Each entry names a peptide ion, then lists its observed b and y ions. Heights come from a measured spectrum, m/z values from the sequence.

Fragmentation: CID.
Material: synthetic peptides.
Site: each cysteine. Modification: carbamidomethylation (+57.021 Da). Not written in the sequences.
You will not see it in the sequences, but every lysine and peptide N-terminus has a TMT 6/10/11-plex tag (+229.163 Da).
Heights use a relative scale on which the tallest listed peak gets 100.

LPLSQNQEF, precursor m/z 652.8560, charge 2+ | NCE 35
295.129 = 9 y2
343.254 = 89 b1
423.187 = 4 y3
537.230 = 16 y4
553.391 = 100 b3
640.423 = 11 b4
665.289 = 4 y5
752.321 = 67 y6
768.482 = 31 b5
882.525 = 13 b6
962.458 = 69 y8
1010.583 = 31 b7
1139.626 = 2 b8

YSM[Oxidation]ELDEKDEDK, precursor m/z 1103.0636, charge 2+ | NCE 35
376.276 = 67 y1
620.345 = 50 y3
793.395 = 17 b9²⁺
915.429 = 67 b11²⁺
984.455 = 67 b6
1221.673 = 100 y6
1449.784 = 17 y8
1585.782 = 50 b9
1829.852 = 67 b11

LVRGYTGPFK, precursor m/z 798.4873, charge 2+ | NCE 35
343.254 = 24 b1
376.276 = 44 y1
442.323 = 22 b2
460.282 = 2 b6²⁺
523.344 = 7 y2
537.319 = 4 b8²⁺
577.830 = 5 y8²⁺
598.424 = 48 b3
610.853 = 11 b9²⁺
620.397 = 41 y3
627.364 = 19 y9²⁺
655.445 = 6 b4
677.418 = 78 y4
778.466 = 55 y5
818.509 = 14 b5
919.556 = 26 b6
941.529 = 17 y6
976.578 = 20 b7
998.551 = 100 y7
1073.630 = 5 b8
1154.652 = 16 y8
1220.699 = 52 b9
1253.720 = 17 y9

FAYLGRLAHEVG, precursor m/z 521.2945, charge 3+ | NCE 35
175.108 = 8 y2
441.209 = 8 y4
448.276 = 8 b2
469.276 = 15 b6²⁺
512.246 = 19 y5
561.337 = 62 b8²⁺
611.339 = 8 b3
629.867 = 100 b9²⁺
694.388 = 100 b10²⁺